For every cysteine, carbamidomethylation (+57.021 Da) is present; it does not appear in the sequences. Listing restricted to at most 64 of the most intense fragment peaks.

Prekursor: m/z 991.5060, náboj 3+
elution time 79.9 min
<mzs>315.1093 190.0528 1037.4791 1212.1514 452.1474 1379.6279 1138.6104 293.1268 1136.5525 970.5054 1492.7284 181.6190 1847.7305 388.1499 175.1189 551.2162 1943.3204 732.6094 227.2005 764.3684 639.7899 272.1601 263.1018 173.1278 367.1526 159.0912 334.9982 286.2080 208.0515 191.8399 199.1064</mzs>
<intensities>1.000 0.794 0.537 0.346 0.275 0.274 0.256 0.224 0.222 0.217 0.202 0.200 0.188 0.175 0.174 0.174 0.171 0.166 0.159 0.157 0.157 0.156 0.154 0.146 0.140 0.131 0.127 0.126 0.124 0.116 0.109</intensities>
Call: (ac)-M(ox)FDVFGSVKGLLKIDQVCIDNNVFR (prob. 90%)
Elemental formula: C133H210N34O39S2
Monoisotopic mass: 2971.4936 Da
Error: +0.9 ppm
Intensity explained: 40%
Source protein: Innexin inx2 (Inx2, Q9V427)
Observed mass: 2971.496 Da
Peak annotations: 175.12: y1; 190.05: b1; 388.15: b3-CH4SO; 452.15: b3; 551.22: b4; 764.37: y6; 1037.48: y8; 1136.55: y9; 1379.63: y11; 1492.73: y12

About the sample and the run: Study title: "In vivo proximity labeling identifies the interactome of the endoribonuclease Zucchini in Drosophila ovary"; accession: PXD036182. Organism: Drosophila melanogaster. Experimental condition: material: ovary; extract: streptavidin-enriched biotinylated peptides. Proteins were digested with trypsin. The spectra come from Orbitrap Eclipse, and fragmentation was by HCD.